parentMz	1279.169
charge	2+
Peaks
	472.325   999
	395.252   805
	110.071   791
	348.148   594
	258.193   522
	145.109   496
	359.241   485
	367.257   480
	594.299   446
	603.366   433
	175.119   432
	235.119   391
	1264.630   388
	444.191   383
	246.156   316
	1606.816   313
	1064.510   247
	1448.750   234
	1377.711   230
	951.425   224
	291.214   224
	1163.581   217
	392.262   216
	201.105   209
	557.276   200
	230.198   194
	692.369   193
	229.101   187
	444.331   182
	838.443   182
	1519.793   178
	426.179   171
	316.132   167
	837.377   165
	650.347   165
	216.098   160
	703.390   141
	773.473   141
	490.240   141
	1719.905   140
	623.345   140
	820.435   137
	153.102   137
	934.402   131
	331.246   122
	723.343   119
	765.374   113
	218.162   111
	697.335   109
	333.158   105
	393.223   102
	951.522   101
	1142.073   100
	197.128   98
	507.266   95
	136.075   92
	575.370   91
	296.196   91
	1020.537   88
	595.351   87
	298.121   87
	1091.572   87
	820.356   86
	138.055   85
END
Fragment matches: 395.252 b2 | 110.071 immonium H | 258.193 b1 | 145.109 intact tag | 367.257 a2 | 594.299 y5 | 175.119 y1 | 235.119 int HP | 1264.630 y11 | 444.191 int PMSQ | 246.156 y2 | 1606.816 y15 | 1064.510 y9 | 1448.750 y13 | 1377.711 y12 | 951.425 y8 | 1163.581 y10 | 201.105 int PM-CO | 557.276 int PMSQL | 230.198 a1 | 692.369 b5-H2O | 229.101 int PM | 838.443 b6 | 1519.793 y14 | 316.132 int PMS | 837.377 y7 | 216.098 int SQ | 490.240 y4-NH3 | 1719.905 y16 | 623.345 b4 | 934.402 y8-NH3 | 723.343 y6 | 333.158 int NFA | 393.223 y3 | 951.522 b7 | 507.266 y4 | 1020.537 b8-H2O | 595.351 a4 | 298.121 int PMS-H2O | 1091.572 b9-H2O | 820.356 y7-NH3
First choice: [+144.1021]-LHPMSQLSAAITVLNNESNFAR
Probability correct: 99%
Could also be: none
Mods: an iTRAQ 4-plex tag on the N-terminus | Monoisotopic mass: 2556.3240 Da | Matched intensity: 67% | Cleavages seen: 19 of 21 | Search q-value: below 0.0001 | From protein: Citrate synthase (Csl, Q80X68) | Observed mass: 2556.323 Da | Residues the ladder does not order: P3-M4, S5-Q6

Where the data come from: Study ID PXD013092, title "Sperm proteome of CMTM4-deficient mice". Derived from Mus musculus. Sample conditions: material: sperm; itraq mix: Cmtm4 knockout and wild type. The proteins had been digested by trypsin. The instrument in this experiment was Q Exactive.